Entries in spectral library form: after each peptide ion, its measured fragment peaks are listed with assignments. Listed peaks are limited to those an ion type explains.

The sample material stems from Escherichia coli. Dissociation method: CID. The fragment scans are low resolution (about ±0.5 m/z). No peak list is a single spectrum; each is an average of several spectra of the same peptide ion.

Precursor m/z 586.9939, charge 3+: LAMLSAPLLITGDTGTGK
1. 635.30:100 <y7>
2. 736.40:60 <y8>
3. 512.50:43 <b10^2+>
4. 910.50:34 <b9>
5. 657.00:25 <y14-18^2+>
6. 636.30:22 <y7 M+1>
7. 849.40:22 <y9>
8. 788.00:20 <y16^2+>
9. 554.00:17 <b11-18^2+>
10. 737.30:17 <y8 M+1>
11. 425.40:16 <y9^2+>
12. 797.40:15 <b8>
13. 911.60:14 <b9 M+1>
14. 455.60:12 <b9^2+>
15. 722.30:12 <y15^2+>
16. 429.30:11 <b4>
17. 665.80:11 <y14^2+>
18. 622.60:9 <y13^2+>
19. 538.40:9 <y11^2+>
20. 1023.50:9 <b10>
Estimated confidence: 99%

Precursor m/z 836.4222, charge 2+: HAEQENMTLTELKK
1. 1397.50:100 <b12>
2. 768.10:80 <y13^2+>
3. 1463.60:79 <y12>
4. 1398.70:68 <b12 M+1>
5. 320.30:65 <b3-18>
6. 1284.70:63 <b11>
7. 1054.50:55 <b9>
8. 1334.80:46 <y11>
9. 618.40:42 <y5>
10. 1285.60:37 <b11 M+1>
11. 1077.60:36 <y9>
12. 732.50:34 <y12^2+>
13. 763.60:33 <b13^2+>
14. 1445.60:32 <y12-18>
15. 1206.50:31 <y10>
16. 1055.50:30 <b9 M+1>
17. 595.20:30 <b5>
18. 1380.60:30 <b12-17>
19. 1525.60:29 <b13>
20. 1317.70:28 <y11-17>
21. 1379.70:28 <b12-18>
22. 1037.40:27 <b9-17>
23. 814.60:24 <y7-18>
Estimated confidence: 99%